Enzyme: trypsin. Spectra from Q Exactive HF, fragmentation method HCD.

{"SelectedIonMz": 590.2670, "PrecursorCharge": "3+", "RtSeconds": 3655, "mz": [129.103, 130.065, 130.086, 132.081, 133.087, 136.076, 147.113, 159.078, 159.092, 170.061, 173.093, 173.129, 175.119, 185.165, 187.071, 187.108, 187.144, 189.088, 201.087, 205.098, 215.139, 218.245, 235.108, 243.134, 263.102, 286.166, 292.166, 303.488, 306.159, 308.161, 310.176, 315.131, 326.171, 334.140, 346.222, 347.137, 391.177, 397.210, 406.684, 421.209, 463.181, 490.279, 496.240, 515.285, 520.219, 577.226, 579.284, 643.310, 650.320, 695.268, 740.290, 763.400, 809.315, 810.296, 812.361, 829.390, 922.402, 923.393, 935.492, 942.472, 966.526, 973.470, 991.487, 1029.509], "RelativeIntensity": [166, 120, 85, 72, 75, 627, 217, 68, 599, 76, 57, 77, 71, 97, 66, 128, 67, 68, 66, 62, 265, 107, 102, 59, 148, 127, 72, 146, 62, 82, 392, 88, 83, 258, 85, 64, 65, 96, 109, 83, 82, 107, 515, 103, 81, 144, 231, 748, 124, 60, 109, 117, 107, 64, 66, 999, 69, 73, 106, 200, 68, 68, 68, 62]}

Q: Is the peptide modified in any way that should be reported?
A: Nope.

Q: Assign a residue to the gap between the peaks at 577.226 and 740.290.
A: The interval measures 163.064 and matches tyrosine (Y), residue mass 163.063.

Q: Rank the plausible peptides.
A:
#1 FDAENYSIWFGEYK 0.99

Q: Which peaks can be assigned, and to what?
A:
* 829.390 = y6
* 643.310 = y5
* 136.076 = immonium Y
* 159.092 = immonium W
* 496.240 = y4
* 310.176 = y2
* 334.140 = b3
* 147.113 = y1
* 942.472 = y7
* 129.103 = y1-H2O
* 263.102 = b2
* 577.226 = b5
* 740.290 = b6
* 406.684 = y6-NH3 2+
* 809.315 = b7-H2O
* 235.108 = a2
* 315.131 = int AEN
* 130.086 = y1-NH3
* 421.209 = y3-H2O
* 463.181 = b4
* 520.219 = int WFGE
* 292.166 = y2-H2O
* 922.402 = b8-H2O
* 159.078 = int DA-CO
* 812.361 = y6-NH3
* 187.071 = int DA
* 201.087 = int AE
* 391.177 = int WFG
* 810.296 = b7-NH3
* 1029.509 = y8
* 205.098 = int FG
* 173.093 = int AE-CO

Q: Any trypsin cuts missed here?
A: Missed cleavages: none.

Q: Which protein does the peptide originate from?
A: Elongation factor 1-gamma (eEF1gamma, Q9NJH0), residues 309 to 322.

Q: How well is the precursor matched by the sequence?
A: m/z calculated: 590.2666. Resulting error: +0.6 ppm.

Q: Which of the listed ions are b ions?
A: b2, b3, b4, b5 and b6.